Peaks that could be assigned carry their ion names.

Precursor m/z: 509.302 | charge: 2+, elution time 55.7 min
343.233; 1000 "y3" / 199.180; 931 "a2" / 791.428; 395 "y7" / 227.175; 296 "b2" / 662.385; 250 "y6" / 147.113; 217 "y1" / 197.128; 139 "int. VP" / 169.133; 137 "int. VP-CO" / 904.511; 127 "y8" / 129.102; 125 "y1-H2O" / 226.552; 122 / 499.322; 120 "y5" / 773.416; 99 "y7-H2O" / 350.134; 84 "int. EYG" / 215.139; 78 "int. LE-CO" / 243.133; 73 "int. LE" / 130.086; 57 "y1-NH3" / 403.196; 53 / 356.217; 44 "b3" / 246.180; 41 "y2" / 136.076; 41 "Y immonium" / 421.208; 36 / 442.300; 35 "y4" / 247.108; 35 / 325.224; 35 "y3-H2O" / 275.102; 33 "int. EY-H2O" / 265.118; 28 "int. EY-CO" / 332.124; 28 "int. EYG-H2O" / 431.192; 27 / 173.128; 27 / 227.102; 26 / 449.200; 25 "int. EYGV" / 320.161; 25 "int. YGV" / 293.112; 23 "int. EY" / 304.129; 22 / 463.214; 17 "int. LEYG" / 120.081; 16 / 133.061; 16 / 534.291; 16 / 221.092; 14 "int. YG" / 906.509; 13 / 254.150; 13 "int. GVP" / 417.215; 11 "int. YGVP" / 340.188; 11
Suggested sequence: LLEYGVPVK
Chance of being right: 0.99
PTMs: none | Elemental formula: C49H80N10O13 | Calculated mass: 1016.5906 Da | Bonds covered: 8 of 8 | Order taken from the database: none

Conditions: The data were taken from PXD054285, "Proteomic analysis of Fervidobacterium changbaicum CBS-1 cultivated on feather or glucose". The sample derives from Fervidobacterium changbaicum. Conditions of this sample: strain: CBS-1; genome: CP026721. The peptides come from proteins digested with trypsin. Tandem mass spectra were obtained on Orbitrap Exploris 480.